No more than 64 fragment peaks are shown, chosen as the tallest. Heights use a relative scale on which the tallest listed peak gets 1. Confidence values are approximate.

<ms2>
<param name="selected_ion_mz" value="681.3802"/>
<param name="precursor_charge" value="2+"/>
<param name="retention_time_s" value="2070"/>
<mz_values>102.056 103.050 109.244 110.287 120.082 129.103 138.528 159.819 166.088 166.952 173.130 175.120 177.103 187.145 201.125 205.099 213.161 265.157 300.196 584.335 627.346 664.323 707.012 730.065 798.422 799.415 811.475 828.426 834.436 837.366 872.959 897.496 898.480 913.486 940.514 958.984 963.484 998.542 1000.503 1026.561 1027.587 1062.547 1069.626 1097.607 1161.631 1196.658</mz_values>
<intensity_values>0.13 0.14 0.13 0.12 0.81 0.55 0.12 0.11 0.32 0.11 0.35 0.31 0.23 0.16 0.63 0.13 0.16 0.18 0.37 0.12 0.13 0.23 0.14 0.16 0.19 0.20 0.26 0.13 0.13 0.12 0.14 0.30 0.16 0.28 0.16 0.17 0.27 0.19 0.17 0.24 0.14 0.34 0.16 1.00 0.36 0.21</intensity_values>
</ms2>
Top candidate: SLVVNDREIAVF
Conf.: 0.99
Mods: none
Elemental formula: C61H100N16O19
Cleavages seen: 7 of 11
Protein match: Glyceraldehyde-3-phosphate dehydrogenase (SAMN02745219_00590, A0A1M6C463)
Residues: 72-83
Measured neutral mass: 1360.746 Da
Order not fixed by the main ion series: S1-L2, N5-E8
Identified fragments:
imm. E	102.06
imm. F	120.08
y1	166.09
a2	173.13
b2	201.13
int LV	213.16
y2	265.16
b3	300.20
b8	913.49
y8	963.48
b9	1026.56
y9	1062.55
b10	1097.61
y10	1161.63
b11	1196.66

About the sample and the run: Organism: Desulfofundulus sp. TPOSR. Sample details: strain: TPOSR (DSM 110707); genome: GCF_011393055.1; material: cells; treatment: methanol (20 mM) as electron donor; time: mid-exponential phase. Digest: trypsin. Run on Orbitrap Exploris 480, fragmented with HCD.